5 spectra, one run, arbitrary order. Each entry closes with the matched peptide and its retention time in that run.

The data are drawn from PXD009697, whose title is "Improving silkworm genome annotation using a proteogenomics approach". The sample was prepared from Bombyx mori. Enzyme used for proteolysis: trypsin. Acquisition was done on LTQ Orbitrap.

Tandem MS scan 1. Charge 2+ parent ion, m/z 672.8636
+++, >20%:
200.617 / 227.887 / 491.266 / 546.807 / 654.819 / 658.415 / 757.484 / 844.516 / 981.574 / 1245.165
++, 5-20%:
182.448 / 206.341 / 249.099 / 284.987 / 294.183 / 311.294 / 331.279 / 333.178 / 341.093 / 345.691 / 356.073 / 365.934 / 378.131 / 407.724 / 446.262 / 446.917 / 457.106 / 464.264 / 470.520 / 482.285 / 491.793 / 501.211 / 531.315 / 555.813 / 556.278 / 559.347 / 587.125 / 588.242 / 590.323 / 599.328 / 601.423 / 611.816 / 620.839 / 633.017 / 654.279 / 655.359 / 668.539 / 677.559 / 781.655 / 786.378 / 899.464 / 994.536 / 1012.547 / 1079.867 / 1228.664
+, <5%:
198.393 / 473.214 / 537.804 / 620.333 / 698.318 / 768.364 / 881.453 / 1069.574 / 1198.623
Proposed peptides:
1) FSEHSVVLLGEK (prob. 0.99)
Identified fragments:
333.18,y3
446.26,y4
473.21,a4
482.29,y9-H2O(2+)
501.21,b4
546.81,y10-H2O(2+)
555.81,y10(2+)
559.35,y5
588.24,b5
590.32,y11-H2O(2+)
599.33,y11(2+)
658.42,y6
757.48,y7
768.36,b7-H2O
786.38,b7
844.52,y8
881.45,b8-H2O
899.46,b8
981.57,y9
994.54,b9-H2O
1012.55,b9
1069.57,b10
1198.62,b11
RT: 34.4 min

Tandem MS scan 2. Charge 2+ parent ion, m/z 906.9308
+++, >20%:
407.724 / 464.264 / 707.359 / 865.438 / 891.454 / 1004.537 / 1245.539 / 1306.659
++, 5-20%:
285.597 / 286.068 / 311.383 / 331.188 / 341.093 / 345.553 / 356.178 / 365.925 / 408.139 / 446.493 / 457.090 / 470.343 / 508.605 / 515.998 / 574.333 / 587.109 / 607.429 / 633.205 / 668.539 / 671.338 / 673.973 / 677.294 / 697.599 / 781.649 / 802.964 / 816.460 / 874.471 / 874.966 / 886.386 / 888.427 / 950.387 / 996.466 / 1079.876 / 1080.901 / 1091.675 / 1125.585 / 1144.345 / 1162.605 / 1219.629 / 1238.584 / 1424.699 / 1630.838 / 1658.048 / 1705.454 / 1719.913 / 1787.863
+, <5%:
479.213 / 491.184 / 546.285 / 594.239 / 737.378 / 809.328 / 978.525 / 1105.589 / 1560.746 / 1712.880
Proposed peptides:
1) YEDVSGGTLPTFEELR (prob. 0.99)
Identified fragments:
408.14,b3
546.29,y4
594.24,b5
809.33,b8
891.45,y7
1004.54,y8
1105.59,y9
1162.61,y10
1219.63,y11
1306.66,y12
RT: 41.5 min

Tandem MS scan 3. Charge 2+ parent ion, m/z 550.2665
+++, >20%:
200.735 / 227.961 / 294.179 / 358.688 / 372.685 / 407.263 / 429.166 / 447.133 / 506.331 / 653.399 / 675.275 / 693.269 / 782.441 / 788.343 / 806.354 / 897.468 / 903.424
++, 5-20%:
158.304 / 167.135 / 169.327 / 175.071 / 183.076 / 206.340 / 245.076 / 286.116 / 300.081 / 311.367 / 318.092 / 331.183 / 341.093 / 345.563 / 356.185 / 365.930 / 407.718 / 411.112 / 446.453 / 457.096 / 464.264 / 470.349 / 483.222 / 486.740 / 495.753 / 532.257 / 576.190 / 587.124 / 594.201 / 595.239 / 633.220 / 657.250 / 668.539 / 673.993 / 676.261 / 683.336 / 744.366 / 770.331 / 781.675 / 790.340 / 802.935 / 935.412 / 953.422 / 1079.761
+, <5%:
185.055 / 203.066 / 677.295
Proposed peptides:
1) N[+0.9840]SN[+0.9840]EFVIFK (prob. 0.99)
Identified fragments:
175.07,a2
185.06,b2-H2O
203.07,b2
245.08,int N[+0.9840]E
294.18,y2
300.08,b3-H2O
318.09,b3
407.26,y3
447.13,b4
506.33,y4
576.19,b5-H2O
594.20,b5
653.40,y5
693.27,b6
782.44,y6
788.34,b7-H2O
806.35,b7
897.47,y7
935.41,b8-H2O
953.42,b8
RT: 40.9 min

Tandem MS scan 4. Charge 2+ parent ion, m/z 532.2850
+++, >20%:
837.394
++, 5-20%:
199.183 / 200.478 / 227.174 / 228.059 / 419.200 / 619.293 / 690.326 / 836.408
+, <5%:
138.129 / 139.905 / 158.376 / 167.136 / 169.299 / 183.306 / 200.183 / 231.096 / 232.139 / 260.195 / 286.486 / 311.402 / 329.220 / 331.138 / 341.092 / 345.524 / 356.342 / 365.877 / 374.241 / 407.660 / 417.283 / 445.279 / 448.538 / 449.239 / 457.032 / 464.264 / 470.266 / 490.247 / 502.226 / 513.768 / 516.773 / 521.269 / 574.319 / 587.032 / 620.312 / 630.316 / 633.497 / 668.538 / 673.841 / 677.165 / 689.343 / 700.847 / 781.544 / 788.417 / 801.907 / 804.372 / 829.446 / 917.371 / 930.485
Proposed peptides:
1) LIFAEN[+0.9840]N[+0.9840]IK (prob. 0.99)
Identified fragments:
227.17,b2
260.20,y2
374.24,b3
417.28,a4
419.20,y7(2+)
445.28,b4
490.25,y4
574.32,b5
619.29,y5
689.34,b6
690.33,y6
804.37,b7
837.39,y7
RT: 41.8 min

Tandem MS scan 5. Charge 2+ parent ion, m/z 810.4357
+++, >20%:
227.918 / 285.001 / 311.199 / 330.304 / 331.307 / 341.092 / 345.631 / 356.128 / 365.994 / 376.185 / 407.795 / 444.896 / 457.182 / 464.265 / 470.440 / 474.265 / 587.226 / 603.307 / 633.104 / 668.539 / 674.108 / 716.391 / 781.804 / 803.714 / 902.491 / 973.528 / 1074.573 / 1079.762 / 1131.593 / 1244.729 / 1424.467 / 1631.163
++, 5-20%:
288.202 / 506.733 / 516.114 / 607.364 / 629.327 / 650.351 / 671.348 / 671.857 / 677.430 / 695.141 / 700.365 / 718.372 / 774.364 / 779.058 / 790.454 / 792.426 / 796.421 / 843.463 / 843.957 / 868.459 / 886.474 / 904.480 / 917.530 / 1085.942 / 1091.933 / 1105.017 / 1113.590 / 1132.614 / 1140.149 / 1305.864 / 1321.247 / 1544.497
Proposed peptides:
1) FLDLGTASVLEGQ[+0.9840]LR (prob. 0.98)
Identified fragments:
288.20,y2
376.19,b3
474.27,y4
603.31,y5
629.33,b6-H2O
671.35,y13-H2O(2+)
700.37,b7-H2O
716.39,y6
718.37,b7
902.49,y8
904.48,b9
973.53,y9
1074.57,y10
1113.59,y11-H2O
1131.59,y11
RT: 46.7 min